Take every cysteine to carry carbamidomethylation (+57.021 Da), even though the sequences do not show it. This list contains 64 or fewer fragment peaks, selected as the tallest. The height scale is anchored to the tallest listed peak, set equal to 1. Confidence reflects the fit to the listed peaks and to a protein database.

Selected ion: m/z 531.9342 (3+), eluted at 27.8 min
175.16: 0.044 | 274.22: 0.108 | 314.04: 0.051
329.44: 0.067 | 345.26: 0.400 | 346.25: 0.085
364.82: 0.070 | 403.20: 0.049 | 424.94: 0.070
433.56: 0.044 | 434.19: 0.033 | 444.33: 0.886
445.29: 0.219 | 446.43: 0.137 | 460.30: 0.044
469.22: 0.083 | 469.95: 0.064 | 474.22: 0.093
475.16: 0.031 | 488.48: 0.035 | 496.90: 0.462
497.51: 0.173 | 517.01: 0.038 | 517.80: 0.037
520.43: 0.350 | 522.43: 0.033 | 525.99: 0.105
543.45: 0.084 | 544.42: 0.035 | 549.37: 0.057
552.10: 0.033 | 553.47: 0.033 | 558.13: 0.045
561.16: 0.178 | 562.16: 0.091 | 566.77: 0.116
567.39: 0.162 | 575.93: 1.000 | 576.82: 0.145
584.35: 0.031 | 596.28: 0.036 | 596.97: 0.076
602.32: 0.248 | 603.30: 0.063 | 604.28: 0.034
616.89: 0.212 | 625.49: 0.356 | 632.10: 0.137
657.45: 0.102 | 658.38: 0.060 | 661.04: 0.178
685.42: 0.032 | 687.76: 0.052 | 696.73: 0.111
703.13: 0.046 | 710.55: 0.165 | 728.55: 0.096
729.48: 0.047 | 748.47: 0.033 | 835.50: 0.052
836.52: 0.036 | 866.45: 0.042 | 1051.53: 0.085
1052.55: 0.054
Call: DSEAAQTYANVVAVR
Match confidence: 0.99
Other candidates: none
Mods: none; Monoisotopic mass: 1592.7794 Da; Error: +0.8 ppm; Intensity explained: 69%; Backbone bonds with an ion: 12 of 14; Residues the ladder does not order: D1-S2, T7-Y8
Assigned peaks: 274.22 = y2, 314.04 = b3-H2O, 345.26 = y3, 364.82 = y7^2+, 403.20 = b4, 444.33 = y4, 445.29 = y4 isotope, 460.30 = b9-H2O^2+, 469.22 = b9^2+, 474.22 = b5, 475.16 = b5 isotope, 496.90 = y9^2+, 543.45 = y5, 544.42 = y5 isotope, 561.16 = y10^2+, 566.77 = b11-H2O^2+, 575.93 = b11^2+, 584.35 = b6-H2O, 596.28 = y11^2+, 602.32 = b6, 603.30 = b6 isotope, 625.49 = b12^2+, 632.10 = y12^2+, 657.45 = y6, 661.04 = b13^2+, 696.73 = y13^2+, 710.55 = b14^2+, 728.55 = y7, 729.48 = y7 isotope, 866.45 = b8, 1051.53 = b10, 1052.55 = b10 isotope

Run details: Sampled organism(s): Eubacterium limosum. Sample details: strain: ATCC 8486; genome: CP019962.1; material: cells; treatment: gamma-butyrobetaine as growth substrate; dose: 50 mM; medium: defined anaerobic low salt medium. Proteins were proteolysed with trypsin. The experiment used Orbitrap Fusion as its mass spectrometer. Fragment masses are of low resolution, good to about 0.5 m/z.